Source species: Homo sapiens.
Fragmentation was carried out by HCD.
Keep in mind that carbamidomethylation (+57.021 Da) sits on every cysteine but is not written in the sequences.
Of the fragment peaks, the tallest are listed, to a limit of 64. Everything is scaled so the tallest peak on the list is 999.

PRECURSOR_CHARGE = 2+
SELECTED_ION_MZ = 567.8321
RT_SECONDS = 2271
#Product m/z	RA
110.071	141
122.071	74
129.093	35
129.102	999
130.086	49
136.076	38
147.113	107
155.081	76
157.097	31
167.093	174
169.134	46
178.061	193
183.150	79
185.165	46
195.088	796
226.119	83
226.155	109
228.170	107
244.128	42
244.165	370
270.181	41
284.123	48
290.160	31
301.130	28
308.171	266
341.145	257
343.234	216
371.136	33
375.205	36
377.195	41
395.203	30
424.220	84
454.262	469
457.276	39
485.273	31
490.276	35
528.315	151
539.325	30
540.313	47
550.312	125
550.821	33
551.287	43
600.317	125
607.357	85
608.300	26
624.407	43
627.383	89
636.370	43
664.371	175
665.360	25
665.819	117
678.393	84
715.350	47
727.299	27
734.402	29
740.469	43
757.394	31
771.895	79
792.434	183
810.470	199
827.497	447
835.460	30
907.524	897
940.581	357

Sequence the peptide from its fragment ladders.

Taking the precursor at m/z 567.8321 with its charge of 2+, we get a neutral mass of 1133.650 Da.

y-ion series, C-terminus onward, starting at 19.018 (water plus a proton):
y1 147.113: +128.095 = K
y3 343.234: +196.121 = possibly P + V
y4 457.276: +114.042 = N
y5 528.315: +71.039 = A
y6 627.383: +99.068 = V
y7 740.469: +113.086 = L/I
y8 827.497: +87.028 = S
y9 940.581: +113.084 = L/I
MH+ - last y ion: 194.08 = possibly G + H

b ions, from the N-terminus, starting at a proton (1.007):
b2 195.088: +194.081 = possibly G + H
b3 308.171: +113.083 = L/I
b4 395.203: +87.032 = S
b6 607.357: +212.154 = possibly L/I + V
b7 678.393: +71.036 = A
b8 792.434: +114.041 = N
How far from the last b ion to MH+ minus water? 324.21 = a gap that this step does not resolve

So far the sequence reads <194.081>LSLVAN<196.121>K, with masses in place of the unread parts. Leu and Ile weigh the same, so both are written L.

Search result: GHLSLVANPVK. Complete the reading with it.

Gap 194.081 -> GH (194.080)
Gap 196.121 -> PV (196.121)
Its calculated mass is 1133.656 Da, and the precursor gives 1133.650.

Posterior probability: 0.90
Matched peaks: 110.071 -> imm(H); 129.102 -> y1-H2O; 130.086 -> y1-NH3; 147.113 -> y1; 167.093 -> a2; 195.088 -> b2; 228.170 -> y2-H2O; 290.160 -> b3-H2O; 308.171 -> b3; 343.234 -> y3; 377.195 -> b4-H2O; 395.203 -> b4; 457.276 -> y4; 490.276 -> b5-H2O; 528.315 -> y5; 539.325 -> y10(2+); 607.357 -> b6; 627.383 -> y6; 678.393 -> b7; 740.469 -> y7; 792.434 -> b8; 810.470 -> y8-NH3; 827.497 -> y8; 940.581 -> y9